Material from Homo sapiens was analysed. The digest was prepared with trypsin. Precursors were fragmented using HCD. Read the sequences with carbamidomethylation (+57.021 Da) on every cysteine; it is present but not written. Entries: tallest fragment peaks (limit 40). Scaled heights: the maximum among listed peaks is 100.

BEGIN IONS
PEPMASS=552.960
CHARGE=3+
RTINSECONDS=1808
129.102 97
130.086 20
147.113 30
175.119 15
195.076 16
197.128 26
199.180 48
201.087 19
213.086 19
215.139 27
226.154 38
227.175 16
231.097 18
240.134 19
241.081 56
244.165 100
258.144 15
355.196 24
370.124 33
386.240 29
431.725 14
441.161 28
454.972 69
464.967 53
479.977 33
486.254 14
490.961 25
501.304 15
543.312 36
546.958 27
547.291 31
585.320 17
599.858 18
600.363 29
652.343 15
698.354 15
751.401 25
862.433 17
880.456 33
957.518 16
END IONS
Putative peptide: EEEAIKEEVVKEPK
Assignment confidence: very strong, 99%
PTMs: none | Elemental formula: C72H121N17O27 | Matched intensity: 58% | From protein: Cell cycle and apoptosis regulator protein 2 (CCAR2, Q8N163) | Residues: 586-599
What each peak is: y1-18 (129.102), y1-17 (130.086), y1 (147.113), internal EA (201.087), y2-18 (226.154), a2 (231.097), internal KE-18 (240.134), b2-18 (241.081), y2 (244.165), internal KE (258.144), y3-18 (355.196), b3-18 (370.124), b4-18 (441.161), internal KEEV (486.254), y4 (501.304), y9^2+ (543.312), prec-18^3+ (546.958), prec-17^3+ (547.291), y10^2+ (599.858), y5 (600.363), b12-18^2+ (698.354), y8 (957.518)